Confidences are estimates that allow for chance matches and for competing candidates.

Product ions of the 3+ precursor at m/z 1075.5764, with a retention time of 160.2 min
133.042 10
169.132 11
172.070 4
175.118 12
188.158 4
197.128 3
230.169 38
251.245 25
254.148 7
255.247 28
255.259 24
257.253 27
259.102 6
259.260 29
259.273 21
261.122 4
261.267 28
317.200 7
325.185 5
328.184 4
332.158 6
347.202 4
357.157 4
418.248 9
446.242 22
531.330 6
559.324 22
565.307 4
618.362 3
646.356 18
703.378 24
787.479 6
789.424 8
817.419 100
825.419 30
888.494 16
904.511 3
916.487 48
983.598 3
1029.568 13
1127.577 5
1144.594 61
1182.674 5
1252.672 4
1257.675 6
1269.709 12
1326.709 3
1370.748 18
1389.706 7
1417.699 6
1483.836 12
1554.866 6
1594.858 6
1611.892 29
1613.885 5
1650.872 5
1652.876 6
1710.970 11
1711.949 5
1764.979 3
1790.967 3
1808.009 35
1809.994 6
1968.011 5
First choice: [TMT6plex]-SELSGNVIDLC[Carbamidomethyl]PVGALTSK[TMT6plex]PYAFTAR (secure, 99%)
Mods: a TMT 6/10/11-plex tag on the N-terminus, carbamidomethylation on C11 and a TMT 6/10/11-plex tag on K19 | Calculated mass: 3223.7317 Da | Mass error: -7.5 ppm | Share of listed intensity explained: 74% | Protein's organism: Mytilus galloprovincialis | Observed mass: 3223.707 Da | Residues the ladder does not order: P20-Y21, A22-F23, T24-A25
What each peak is: 175.118 [y1+] | 347.202 [y3+] | 565.307 [y5+] | 825.419 [y7+] | 1182.674 [y8+] | 1269.709 [y9+] | 1370.748 [y10+] | 1483.836 [y11+] | 1554.866 [y12+] | 1611.892 [y13+] | 1710.970 [y14+] | 1808.009 [y15+] | 904.511 [y15++] | 317.200 [b1+] | 446.242 [b2+] | 559.324 [b3+] | 646.356 [b4+] | 703.378 [b5+] | 817.419 [b6+] | 916.487 [b7+] | 1029.568 [b8+] | 1144.594 [b9+] | 1257.675 [b10+] | 1417.699 [b11+] | 1252.672 [y9-NH3+] | 1594.858 [y13-NH3+] | 1127.577 [b9-NH3+] | 418.248 [a2+] | 531.330 [a3+] | 618.362 [a4+] | 789.424 [a6+] | 888.494 [a7+] | 1389.706 [a11+] | 169.132 [PV-CO internal] | 172.070 [GN internal] | 197.128 [PV internal] | 254.148 [PVG internal] | 259.102 [SGN internal] | 261.122 [PY internal] | 325.185 [PVGA internal] | 328.184 [VID internal] | 332.158 [PYA internal] | 357.157 [C[Carbamidomethyl]PV internal] | 133.042 [Imm-C(cam)] | 230.169 [cleaved tag]

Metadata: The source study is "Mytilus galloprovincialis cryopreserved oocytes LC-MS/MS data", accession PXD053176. Taxonomy: Mytilus galloprovincialis. Recorded for this sample: material: oocytes; multiplexed conditions: seawater control, DMSO 1.5 M, ethylene glycol 1.5 M, each cryoprotectant with flash freezing or monitored slow freezing; fraction: 7. For digestion, trypsin was used. Instrument: LTQ Orbitrap Elite.